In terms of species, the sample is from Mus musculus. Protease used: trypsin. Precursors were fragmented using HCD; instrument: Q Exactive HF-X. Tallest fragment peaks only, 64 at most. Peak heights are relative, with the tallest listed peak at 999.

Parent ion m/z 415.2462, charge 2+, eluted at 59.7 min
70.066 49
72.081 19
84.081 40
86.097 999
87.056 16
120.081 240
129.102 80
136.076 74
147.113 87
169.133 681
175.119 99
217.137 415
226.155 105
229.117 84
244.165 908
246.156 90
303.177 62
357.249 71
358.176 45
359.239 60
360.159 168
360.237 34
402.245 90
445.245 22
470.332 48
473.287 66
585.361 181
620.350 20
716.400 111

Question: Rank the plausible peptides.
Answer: LMDLLPK 0.99

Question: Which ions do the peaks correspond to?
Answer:
imm P	70.066
imm K-NH3	84.081
imm L/I	86.097
y1-H2O	129.102
y1	147.113
a2	217.137
y2-H2O	226.155
internal DL	229.117
y2	244.165
y3	357.249
b3	360.159
y4	470.332
y5	585.361
y6	716.400

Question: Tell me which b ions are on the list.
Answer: b3.

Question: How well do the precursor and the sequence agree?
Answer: Taking 415.2462 as the calculated m/z, the error equals -0.1 ppm.

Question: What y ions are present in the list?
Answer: y1, y2, y3, y4, y5 and y6.

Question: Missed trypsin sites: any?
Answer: It has none.